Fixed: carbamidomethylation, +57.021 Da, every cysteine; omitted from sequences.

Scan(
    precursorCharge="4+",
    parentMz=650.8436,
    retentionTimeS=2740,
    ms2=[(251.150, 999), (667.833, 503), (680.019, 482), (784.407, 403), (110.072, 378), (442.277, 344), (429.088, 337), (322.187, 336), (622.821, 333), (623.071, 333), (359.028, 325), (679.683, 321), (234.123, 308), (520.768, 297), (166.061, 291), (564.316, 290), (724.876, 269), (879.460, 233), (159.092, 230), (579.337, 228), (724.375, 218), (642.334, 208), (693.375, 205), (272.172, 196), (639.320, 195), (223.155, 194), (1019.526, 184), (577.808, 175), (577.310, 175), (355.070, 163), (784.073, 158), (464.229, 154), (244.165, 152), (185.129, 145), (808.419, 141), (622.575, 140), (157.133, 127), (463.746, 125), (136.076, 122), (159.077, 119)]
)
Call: LHALEPAGHNLLGPATEWNHGLPR (confidence 0.99)
Mods: none | Calculated monoisotopic mass: 2599.3408 Da | Precursor mass error: +1.7 ppm | Share of listed intensity explained: 76% | Protein's organism: Homo sapiens | Precursor neutral mass: 2599.345 Da
Fragment ions:
mz,ion
110.07,imm(H)
157.13,internal-AL-CO
159.09,imm(W)
185.13,internal-AL
223.16,a2
251.15,b2
272.17,y2
322.19,b3
442.28,y4
463.75,b9^2+
520.77,b10^2+
564.32,b5
577.31,b11^2+
577.81,b11^2+ M+1
579.34,y5
622.58,y23^4+
622.82,y23^4+ M+1
623.07,y23^4+ M+2
639.32,y11^2+
667.83,y12^2+
679.68,y19^3+
680.02,y19^3+ M+1
693.38,y6
724.38,y13^2+
724.88,y13^2+ M+1
784.07,y22^3+
784.41,y22^3+ M+1
879.46,y7

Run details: The sample derives from Homo sapiens. Fragmented using HCD.